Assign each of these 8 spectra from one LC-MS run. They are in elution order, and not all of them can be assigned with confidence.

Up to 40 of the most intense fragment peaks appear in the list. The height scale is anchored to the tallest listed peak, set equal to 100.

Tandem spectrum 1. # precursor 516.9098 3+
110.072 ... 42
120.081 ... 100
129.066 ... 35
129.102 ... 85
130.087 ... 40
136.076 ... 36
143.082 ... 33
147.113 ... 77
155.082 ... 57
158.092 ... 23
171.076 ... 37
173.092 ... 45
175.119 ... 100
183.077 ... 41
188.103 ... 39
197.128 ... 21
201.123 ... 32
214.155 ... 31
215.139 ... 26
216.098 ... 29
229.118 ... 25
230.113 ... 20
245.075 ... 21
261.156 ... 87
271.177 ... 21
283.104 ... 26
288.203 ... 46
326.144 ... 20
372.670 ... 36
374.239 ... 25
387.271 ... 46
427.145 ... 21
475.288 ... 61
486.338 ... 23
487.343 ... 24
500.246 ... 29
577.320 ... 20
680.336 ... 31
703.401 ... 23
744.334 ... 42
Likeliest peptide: NTQIFSNPM(ox)HTDK
Reliability: probable
Assignments: 110.072 is Imm-H; 120.081 is Imm-F; 129.102 is y1-H2O; 130.087 is y1-NH3; 147.113 is y1; 173.092 is y3-H2O++; 188.103 is a2; 216.098 is b2; 326.144 is b3-H2O; 372.670 is y6++; 500.246 is y4; 680.336 is y6-CH4SO; 744.334 is y6

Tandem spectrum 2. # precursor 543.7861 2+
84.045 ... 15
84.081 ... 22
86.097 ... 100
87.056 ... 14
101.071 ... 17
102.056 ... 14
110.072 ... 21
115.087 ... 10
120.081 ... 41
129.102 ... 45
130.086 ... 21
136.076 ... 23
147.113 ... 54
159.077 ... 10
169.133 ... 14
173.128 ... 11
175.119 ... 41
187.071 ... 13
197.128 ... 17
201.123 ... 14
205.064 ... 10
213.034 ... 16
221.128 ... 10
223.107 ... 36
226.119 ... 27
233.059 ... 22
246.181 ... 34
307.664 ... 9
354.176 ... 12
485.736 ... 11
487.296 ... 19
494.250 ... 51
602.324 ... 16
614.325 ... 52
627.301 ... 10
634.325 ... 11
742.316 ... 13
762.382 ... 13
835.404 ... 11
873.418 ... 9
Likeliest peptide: VPQQLC(cam)DVK
Reliability: secure
Assignments: 84.045 is Imm-Q-NH3; 84.081 is Imm-K-NH3; 86.097 is Imm-L/I; 101.071 is Imm-Q; 129.102 is y1-H2O; 130.086 is y1-NH3; 147.113 is y1; 169.133 is a2; 197.128 is b2; 246.181 is y2; 354.176 is PQQ internal; 485.736 is y8-NH3++; 494.250 is y8++; 634.325 is y5; 742.316 is PQQLC(cam)D internal; 762.382 is y6; 873.418 is y7-NH3

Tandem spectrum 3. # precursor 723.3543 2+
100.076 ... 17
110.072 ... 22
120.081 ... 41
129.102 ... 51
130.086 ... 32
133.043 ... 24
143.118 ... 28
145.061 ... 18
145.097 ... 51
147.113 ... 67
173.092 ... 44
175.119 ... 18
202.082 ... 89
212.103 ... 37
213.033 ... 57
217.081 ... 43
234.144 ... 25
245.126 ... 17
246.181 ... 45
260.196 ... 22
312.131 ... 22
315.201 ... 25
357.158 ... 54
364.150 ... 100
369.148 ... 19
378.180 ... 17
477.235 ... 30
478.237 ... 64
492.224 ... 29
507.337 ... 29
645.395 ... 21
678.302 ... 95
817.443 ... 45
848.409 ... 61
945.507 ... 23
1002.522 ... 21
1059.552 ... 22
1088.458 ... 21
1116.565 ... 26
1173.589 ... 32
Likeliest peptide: SGGAGGGGGAGDANSLLK
Reliability: secure
Assignments: 129.102 is y1-H2O; 130.086 is y1-NH3; 145.061 is b2; 147.113 is y1; 202.082 is b3; 260.196 is y2; 312.131 is b5-H2O; 369.148 is b6-H2O; 645.395 is y6; 817.443 is y8; 945.507 is y10; 1002.522 is y11; 1059.552 is y12; 1116.565 is y13; 1173.589 is y14

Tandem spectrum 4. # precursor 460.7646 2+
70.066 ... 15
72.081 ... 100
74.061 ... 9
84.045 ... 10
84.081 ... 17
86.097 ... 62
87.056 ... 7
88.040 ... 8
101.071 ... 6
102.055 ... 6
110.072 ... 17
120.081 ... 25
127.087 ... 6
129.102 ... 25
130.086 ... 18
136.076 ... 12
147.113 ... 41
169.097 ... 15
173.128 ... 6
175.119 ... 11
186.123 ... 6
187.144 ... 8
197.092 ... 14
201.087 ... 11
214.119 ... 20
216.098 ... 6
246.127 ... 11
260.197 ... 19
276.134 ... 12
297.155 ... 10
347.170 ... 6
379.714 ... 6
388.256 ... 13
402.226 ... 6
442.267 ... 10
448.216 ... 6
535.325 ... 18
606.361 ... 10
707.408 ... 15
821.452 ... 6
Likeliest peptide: VNTAFGAIK
Reliability: secure
Assignments: 72.081 is Imm-V; 74.061 is Imm-T; 84.081 is Imm-K-NH3; 86.097 is Imm-L/I; 87.056 is Imm-N; 120.081 is Imm-F; 129.102 is y1-H2O; 130.086 is y1-NH3; 147.113 is y1; 186.123 is a2; 197.092 is b2-NH3; 214.119 is b2; 216.098 is NT internal; 260.197 is y2; 276.134 is AFG internal; 297.155 is b3-H2O; 347.170 is AFGA internal; 388.256 is y4; 402.226 is y8-H2O++; 535.325 is y5; 606.361 is y6; 707.408 is y7; 821.452 is y8

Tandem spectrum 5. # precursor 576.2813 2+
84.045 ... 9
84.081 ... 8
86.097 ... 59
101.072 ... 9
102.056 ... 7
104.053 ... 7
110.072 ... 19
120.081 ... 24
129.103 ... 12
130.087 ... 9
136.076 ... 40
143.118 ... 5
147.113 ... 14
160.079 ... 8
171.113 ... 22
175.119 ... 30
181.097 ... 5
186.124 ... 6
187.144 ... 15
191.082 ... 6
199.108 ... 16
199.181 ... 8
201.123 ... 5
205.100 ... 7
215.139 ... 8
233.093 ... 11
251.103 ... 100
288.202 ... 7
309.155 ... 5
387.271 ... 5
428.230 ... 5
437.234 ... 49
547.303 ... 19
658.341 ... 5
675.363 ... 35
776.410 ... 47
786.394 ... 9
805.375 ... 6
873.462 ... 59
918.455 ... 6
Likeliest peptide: DYPTQC(cam)VLR
Reliability: secure
Assignments: 84.045 is Imm-Q-NH3; 86.097 is Imm-L/I; 101.072 is Imm-Q; 136.076 is Imm-Y; 171.113 is PT-CO internal; 175.119 is y1; 181.097 is PT-H2O internal; 199.108 is PT internal; 251.103 is a2; 288.202 is y2; 387.271 is y3; 428.230 is y7-H2O++; 437.234 is y7++; 547.303 is y4; 658.341 is y5-NH3; 675.363 is y5; 776.410 is y6; 873.462 is y7

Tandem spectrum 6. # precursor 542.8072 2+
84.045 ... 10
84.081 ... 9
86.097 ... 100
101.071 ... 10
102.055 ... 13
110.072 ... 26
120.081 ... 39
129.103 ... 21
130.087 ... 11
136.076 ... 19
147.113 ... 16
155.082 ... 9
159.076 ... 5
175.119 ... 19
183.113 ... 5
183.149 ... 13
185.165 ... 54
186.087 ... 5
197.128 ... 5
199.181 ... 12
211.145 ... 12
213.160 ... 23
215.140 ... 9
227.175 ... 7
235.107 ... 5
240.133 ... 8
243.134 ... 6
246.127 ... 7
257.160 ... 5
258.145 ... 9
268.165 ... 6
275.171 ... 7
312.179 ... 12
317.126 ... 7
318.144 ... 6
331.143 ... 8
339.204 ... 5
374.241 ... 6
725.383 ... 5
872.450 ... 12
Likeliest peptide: VLFSTYVQK
Reliability: secure
Assignments: 84.045 is Imm-Q-NH3; 84.081 is Imm-K-NH3; 86.097 is Imm-L/I; 101.071 is Imm-Q; 120.081 is Imm-F; 129.103 is y1-H2O; 130.087 is y1-NH3; 136.076 is Imm-Y; 147.113 is y1; 185.165 is a2; 213.160 is b2; 235.107 is FS internal; 257.160 is y2-H2O; 258.145 is y2-NH3; 275.171 is y2; 374.241 is y3; 725.383 is y6; 872.450 is y7

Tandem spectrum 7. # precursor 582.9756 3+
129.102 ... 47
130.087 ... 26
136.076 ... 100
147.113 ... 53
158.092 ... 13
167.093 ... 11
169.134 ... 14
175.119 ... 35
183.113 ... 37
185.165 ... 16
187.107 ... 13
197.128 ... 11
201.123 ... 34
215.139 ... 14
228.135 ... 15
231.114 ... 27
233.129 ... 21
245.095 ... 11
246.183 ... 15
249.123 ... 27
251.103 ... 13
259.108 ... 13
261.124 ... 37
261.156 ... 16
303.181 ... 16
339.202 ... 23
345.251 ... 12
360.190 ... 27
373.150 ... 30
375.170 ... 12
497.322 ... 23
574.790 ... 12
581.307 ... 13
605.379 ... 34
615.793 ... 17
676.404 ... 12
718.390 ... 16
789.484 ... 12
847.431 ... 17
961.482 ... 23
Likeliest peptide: EVVTHGLENYPYVVK
Reliability: probable
Assignments: 129.102 is y1-H2O; 130.087 is y1-NH3; 136.076 is Imm-Y; 147.113 is y1; 201.123 is a2; 246.183 is y2; 303.181 is y5++; 345.251 is y3; 360.190 is PYV internal; 718.390 is b7-H2O; 847.431 is b8-H2O; 961.482 is b9-H2O

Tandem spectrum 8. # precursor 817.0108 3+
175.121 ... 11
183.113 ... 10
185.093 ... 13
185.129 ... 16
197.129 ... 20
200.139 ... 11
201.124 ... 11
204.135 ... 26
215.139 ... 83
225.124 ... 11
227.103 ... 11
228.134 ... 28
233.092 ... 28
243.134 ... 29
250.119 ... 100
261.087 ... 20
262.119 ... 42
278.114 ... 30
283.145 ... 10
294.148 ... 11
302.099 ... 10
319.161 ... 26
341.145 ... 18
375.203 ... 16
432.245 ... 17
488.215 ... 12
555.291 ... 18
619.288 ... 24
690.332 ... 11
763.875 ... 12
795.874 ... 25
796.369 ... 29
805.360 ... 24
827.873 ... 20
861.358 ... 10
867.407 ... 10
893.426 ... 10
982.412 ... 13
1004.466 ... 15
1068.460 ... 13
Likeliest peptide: NYDGESEPENFVHAYM(ox)QQM(ox)K
Reliability: uncertain
Assignments: 250.119 is a2; 261.087 is b2-NH3; 278.114 is b2; 294.148 is y2; 302.099 is DGE internal; 341.145 is PEN internal; 488.215 is PENF internal; 795.874 is y13-CH4SO++; 796.369 is y6-CH4SO; 827.873 is y13++; 867.407 is y7-CH4SO; 1004.466 is y8-CH4SO; 1068.460 is y8

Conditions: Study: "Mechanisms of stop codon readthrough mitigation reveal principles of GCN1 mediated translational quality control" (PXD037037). The study's record names Caenorhabditis elegans and Homo sapiens. Protease: trypsin. Instrument: Q Exactive HF (fragmentation by HCD).